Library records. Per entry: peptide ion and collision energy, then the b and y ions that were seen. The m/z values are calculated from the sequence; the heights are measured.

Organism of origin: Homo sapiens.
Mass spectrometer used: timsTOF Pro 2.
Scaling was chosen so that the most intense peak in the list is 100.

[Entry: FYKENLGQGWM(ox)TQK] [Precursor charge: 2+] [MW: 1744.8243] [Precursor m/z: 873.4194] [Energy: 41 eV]
m/z          Abund        label
439.234      81           b3
568.277      79           b4
682.320      100          b5
766.355      72           y6
795.404      41           b6
951.435      70           y8
980.484      42           b8
1064.519     36           y9
1178.562     51           y10
1223.584     20           b10
1307.605     10           y11

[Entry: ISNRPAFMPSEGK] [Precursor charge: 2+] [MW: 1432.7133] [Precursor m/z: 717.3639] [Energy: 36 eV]
m/z          Abund        label
315.166      71           b3
420.209      57           y4
517.262      72           y5
639.357      38           b6
648.302      67           y6
786.426      61           b7
917.466      75           b8
963.460      60           y9
1101.551     68           b10
1119.562     58           y10
1230.594     61           b11
1233.604     47           y11
1287.615     100          b12

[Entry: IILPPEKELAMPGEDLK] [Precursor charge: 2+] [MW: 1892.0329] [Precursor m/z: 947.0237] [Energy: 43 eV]
m/z          Abund        label
340.259      77           b3
658.341      100          y6
860.418      7            y8
1359.682     33           y12
1389.781     64           b13
1456.735     42           y13

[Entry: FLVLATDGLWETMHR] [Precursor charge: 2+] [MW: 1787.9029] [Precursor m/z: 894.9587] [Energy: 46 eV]
m/z          Abund        label
261.160      72           b2
312.178      70           y2
360.228      100          b3
473.312      56           b4
544.266      41           y4
544.349      35           b5
645.397      35           b6
673.309      44           y5
760.424      33           b7
817.445      20           b8
859.388      58           y6
930.529      4            b9
972.472      34           y7
1029.493     30           y8
1144.520     25           y9
1245.568     38           y10
1316.605     13           y11
1429.689     21           y12
1528.758     29           y13

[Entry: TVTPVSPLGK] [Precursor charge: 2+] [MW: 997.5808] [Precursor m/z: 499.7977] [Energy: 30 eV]
m/z          Abund        label
414.271      47           y4
501.303      77           y5
600.372      88           y6
697.424      43           y7
798.472      49           y8
897.540      100          y9

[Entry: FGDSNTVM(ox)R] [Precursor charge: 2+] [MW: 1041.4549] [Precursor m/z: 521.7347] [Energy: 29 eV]
m/z          Abund        label
407.156      54           b4
421.223      85           y3
522.270      51           y4
636.313      100          y5
721.315      78           b7
723.345      54           y6
838.372      84           y7
895.394      91           y8

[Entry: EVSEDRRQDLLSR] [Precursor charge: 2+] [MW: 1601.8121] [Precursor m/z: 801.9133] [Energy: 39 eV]
m/z          Abund        label
488.319      80           y4
716.321      65           b6
731.405      67           y6
872.422      55           b7
1115.508     100          b9